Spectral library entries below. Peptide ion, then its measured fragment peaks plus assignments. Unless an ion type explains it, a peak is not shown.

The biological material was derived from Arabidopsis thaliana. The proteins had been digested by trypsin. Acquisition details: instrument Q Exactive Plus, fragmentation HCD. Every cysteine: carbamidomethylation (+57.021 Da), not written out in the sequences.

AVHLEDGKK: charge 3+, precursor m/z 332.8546
102.0555	6	immonium E
110.0717	100	immonium H
129.1025	98	y(1)-H2O+
130.0865	28	y(1)-NH3+
143.1181	49	a(2)+
147.1130	30	y(1)+
166.6184	21	y(3)++
171.1131	5	b(2)+
186.1240	12	int(GK)
209.1398	6	int(VH-CO)
223.1552	19	int(HL-CO)
237.1349	18	int(VH)
251.1503	23	int(HL)
258.1804	3	y(2)-NH3+
275.2093	3	y(2)+
276.1532	3	y(7)+++
290.1613	8	b(3)-H2O+
308.1724	13	b(3)+
362.1819	7	int(HLE-H2O)
380.1942	3	int(HLE)
413.7253	4	y(7)++
414.2260	4	y(7)++ 13C
447.2567	6	y(4)+
495.2182	5	int(HLED)
576.2973	5	y(5)+
689.3815	8	y(6)+
Confidence: 0.99

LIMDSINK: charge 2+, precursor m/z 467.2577
104.0533	11	immonium M
129.1025	36	y(1)-H2O+
130.0864	7	y(1)-NH3+
147.1129	13	y(1)+
199.1806	100	a(2)+
227.1755	13	b(2)+
243.1465	6	y(2)-H2O+
244.1292	16	y(2)-NH3+
261.1560	52	y(2)+
316.0959	21	int(MDS-H2O)
334.1069	27	int(MDS)
374.2402	7	y(3)+
447.1933	4	int(IMDS)
461.2722	19	y(4)+
576.2993	13	y(5)+
707.3391	29	y(6)+
820.4235	8	y(7)+
Confidence: 0.99